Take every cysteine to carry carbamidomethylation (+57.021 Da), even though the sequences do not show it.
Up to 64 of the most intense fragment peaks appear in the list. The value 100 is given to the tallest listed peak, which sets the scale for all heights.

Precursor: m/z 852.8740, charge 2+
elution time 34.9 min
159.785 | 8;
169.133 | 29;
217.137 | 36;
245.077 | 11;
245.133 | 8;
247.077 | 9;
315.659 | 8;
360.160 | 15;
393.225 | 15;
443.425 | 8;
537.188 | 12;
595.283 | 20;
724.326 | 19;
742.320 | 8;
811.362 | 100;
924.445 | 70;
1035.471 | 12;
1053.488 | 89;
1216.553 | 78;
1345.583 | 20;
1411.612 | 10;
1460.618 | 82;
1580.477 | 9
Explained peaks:
ion	m/z
a_2	217.137
int(DE)	245.077
b_2	245.133
int(MD)	247.077
b_3	360.160
y_3	393.225
int(DEYQ(+0.98))	537.188
y_5	595.283
y_6	724.326
y_7	811.362
y_8	924.445
y_9-18	1035.471
y_9	1053.488
y_10	1216.553
y_11	1345.583
y_12	1460.618
Potential peptides: {"LMDEYQ(+0.98)LSESDAFR": "near certain, 99%"}
Modifications: deamidation on Q6
Theoretical neutral mass: 1703.7349 Da
Matched intensity: 88%
Bonds covered: 9 of 13
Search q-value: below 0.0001
Neutral mass: 1703.733 Da
Order not fixed by the main ion series: L1-M2, S10-D11, A12-R14

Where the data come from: Source species: Ferrimicrobium acidiphilum DSM 19497. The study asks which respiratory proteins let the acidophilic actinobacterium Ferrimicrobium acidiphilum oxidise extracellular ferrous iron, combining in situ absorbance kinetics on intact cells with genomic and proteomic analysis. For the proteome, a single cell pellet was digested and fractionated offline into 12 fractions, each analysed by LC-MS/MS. Experimental condition: strain: DSM 19497; material: cells. Proteins were subjected to digestion with trypsin. Peptides were fragmented with HCD and the spectra were recorded on Orbitrap Fusion.